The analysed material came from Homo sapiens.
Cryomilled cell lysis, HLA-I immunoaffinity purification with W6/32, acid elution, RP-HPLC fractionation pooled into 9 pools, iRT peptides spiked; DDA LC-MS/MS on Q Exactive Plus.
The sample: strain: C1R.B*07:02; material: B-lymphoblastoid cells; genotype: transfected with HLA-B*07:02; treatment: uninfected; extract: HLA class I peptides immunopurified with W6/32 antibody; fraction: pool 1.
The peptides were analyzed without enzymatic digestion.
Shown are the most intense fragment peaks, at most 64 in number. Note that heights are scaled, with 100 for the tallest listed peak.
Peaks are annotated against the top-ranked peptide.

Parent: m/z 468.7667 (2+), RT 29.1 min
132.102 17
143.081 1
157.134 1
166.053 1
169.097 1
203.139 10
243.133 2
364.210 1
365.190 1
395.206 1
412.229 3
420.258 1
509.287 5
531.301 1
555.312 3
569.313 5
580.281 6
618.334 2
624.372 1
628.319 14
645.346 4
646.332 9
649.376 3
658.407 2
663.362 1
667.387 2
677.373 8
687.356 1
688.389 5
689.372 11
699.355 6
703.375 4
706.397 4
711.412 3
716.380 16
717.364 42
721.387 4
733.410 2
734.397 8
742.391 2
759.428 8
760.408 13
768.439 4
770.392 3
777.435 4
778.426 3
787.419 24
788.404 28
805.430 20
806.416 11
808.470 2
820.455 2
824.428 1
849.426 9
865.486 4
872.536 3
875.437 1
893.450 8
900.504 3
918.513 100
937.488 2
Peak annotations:
  132.10 y1 +L
  203.14 y2 +A
  555.31 y6
  711.41 y7 +R
  808.47 y8 +P
  663.36 b6
  734.40 b7 +A
  805.43 b8 +A
  364.21 b3-H2O
  365.19 b3-NH3
  645.35 b6-H2O
  646.33 b6-NH3
  716.38 b7-H2O
  717.36 b7-NH3
  787.42 b8-H2O
  788.40 b8-NH3
  706.40 a7
  777.44 a8
  143.08 int AA
Shortlist: {"QPRPPSAAL": 0.99}
Molecular formula: C41H69N13O12
Calculated mass: 935.5189 Da
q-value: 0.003
Species: Homo sapiens